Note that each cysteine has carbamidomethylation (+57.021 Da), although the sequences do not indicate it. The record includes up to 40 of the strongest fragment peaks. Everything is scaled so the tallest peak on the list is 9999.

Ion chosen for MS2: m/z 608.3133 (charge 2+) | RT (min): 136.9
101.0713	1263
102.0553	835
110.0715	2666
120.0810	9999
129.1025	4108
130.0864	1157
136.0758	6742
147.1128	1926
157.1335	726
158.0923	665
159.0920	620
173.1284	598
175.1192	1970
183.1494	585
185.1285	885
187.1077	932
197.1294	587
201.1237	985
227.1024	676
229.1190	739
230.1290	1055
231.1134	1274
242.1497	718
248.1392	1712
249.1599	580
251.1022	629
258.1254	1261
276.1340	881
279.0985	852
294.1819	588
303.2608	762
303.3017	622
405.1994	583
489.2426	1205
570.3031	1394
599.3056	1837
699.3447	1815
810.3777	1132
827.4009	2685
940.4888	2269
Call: QFIQEFTFR, confident, 99%
Modified residues: none | Formula: C58H82N14O15 | Calculated monoisotopic mass: 1214.6084 Da | Precursor mass error: +3.0 ppm | Cleavages seen: 5 of 8 | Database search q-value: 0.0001 | From protein: Trafficking protein particle complex subunit 8 (TRAPPC8, Q9Y2L5) | Position in protein: 350-358 | Order not fixed by the main ion series: Q1-F2, F6-F8
Annotation: 101.0713 (a1) | 102.0553 (imm. E) | 120.0810 (imm. F) | 158.0923 (y1-NH3) | 175.1192 (y1) | 242.1497 (IQ internal) | 248.1392 (a2) | 258.1254 (b2-H2O) | 276.1340 (b2) | 405.1994 (y6-H2O++) | 570.3031 (y4) | 599.3056 (p-H2O++) | 699.3447 (y5) | 810.3777 (y6-NH3) | 827.4009 (y6) | 940.4888 (y7)

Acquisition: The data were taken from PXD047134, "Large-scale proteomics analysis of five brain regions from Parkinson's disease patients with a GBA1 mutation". Origin (species): Homo sapiens. Sample conditions: material: brain tissue; clinical group: idiopathic Parkinson's disease. The sample was digested using trypsin. The measurements used Q Exactive HF as the mass spectrometer and HCD for fragmentation.